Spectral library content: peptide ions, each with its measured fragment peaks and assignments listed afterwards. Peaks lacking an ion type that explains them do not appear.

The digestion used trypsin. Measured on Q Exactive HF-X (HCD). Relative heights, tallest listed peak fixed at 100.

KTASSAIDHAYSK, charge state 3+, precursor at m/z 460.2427
110.073 ; intensité 22 (imm(H))
129.104 ; intensité 100 (y1-H2O)
130.088 ; intensité 16 (y1-NH3)
136.076 ; intensité 10 (imm(Y))
147.115 ; intensité 21 (y1)
234.147 ; intensité 18 (y2)
303.158 ; intensité 11 (y5^2)
454.570 ; intensité 36 (prec-NH3^3)
468.250 ; intensité 12 (y4)
539.765 ; intensité 20 (y10^2)
575.288 ; intensité 19 (y11^2)
605.307 ; intensité 14 (y5)
616.807 ; intensité 12 (b12^2)
625.812 ; intensité 25 (y12^2)
720.339 ; intensité 19 (y6)
Chance of being right: 99%